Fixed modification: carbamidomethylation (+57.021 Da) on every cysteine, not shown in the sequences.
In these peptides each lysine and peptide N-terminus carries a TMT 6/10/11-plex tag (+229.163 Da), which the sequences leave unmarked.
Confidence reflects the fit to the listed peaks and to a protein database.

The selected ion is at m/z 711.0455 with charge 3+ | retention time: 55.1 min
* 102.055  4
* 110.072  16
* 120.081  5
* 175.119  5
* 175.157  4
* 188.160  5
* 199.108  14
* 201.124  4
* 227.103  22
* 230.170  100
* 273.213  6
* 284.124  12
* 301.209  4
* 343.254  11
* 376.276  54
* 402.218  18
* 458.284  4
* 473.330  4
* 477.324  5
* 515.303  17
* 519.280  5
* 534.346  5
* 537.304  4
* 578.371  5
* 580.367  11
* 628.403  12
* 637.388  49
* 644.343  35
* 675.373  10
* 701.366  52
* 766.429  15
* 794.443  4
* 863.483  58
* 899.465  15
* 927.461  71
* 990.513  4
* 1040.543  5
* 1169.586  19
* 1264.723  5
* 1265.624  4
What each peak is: 102.055 -> E immonium; 120.081 -> F immonium; 199.108 -> int(PE-CO); 227.103 -> int(PE); 230.170 -> tag ion; 284.124 -> int(EGP); 376.276 -> y1; 402.218 -> b2; 515.303 -> b3; 580.367 -> y3; 637.388 -> y4; 644.343 -> b4; 701.366 -> b5; 766.429 -> y5; 863.483 -> y6; 899.465 -> a7; 927.461 -> b7; 1040.543 -> b8; 1169.586 -> b9
Top candidate: GDLEGPEIEVPEGGFK (very strong)
Modified residues: only the fixed ones | Precursor error: -4.9 ppm | Intensity explained: 82% | Bonds covered: 12 of 15 | Protein: AHNAK nucleoprotein (ahnak, F1QZ50) | Location: 1696-1711 | Protein's organism: Danio rerio | Observed mass: 2130.115 Da

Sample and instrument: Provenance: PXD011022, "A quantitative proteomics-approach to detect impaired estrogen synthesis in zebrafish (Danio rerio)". Organism: Danio rerio. The sample: material: testis; time: 21 days exposure. The digesting enzyme was trypsin. Instrument | Q Exactive.